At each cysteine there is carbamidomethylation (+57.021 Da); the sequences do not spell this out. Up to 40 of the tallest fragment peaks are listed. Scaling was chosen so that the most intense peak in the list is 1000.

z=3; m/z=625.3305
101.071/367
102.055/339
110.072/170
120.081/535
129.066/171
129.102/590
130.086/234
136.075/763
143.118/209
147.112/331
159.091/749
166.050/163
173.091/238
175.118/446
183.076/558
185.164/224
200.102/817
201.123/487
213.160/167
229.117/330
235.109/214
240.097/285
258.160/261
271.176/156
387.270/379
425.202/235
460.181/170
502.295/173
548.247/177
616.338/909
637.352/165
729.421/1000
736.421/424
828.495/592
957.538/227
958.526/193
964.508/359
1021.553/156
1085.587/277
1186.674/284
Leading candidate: AQYGAGIQQEVINDVIR
Match probability: 99%
Next best: none close
Molecular formula: C81H132N24O27 | Precursor neutral mass: 1872.970 Da
Marked peaks:
729.421  y6
616.338  y5
200.102  b2
136.075  imm Y
828.495  y7
183.076  b2-NH3
201.123  int(EV-CO)
175.118  y1
387.270  y3
101.071  imm Q
102.055  imm E
229.117  int(EV)
1085.587  y9
957.538  y8
185.164  int(VI-CO)
548.247  b6
502.295  y4
129.066  int(GA)
213.160  int(VI)
271.176  y2-NH3

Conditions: Digestion protease: trypsin. The mass spectrometer was Q Exactive. Peaks come from MaxQuant's processed lists, in which most multiply charged fragments are given as 1+.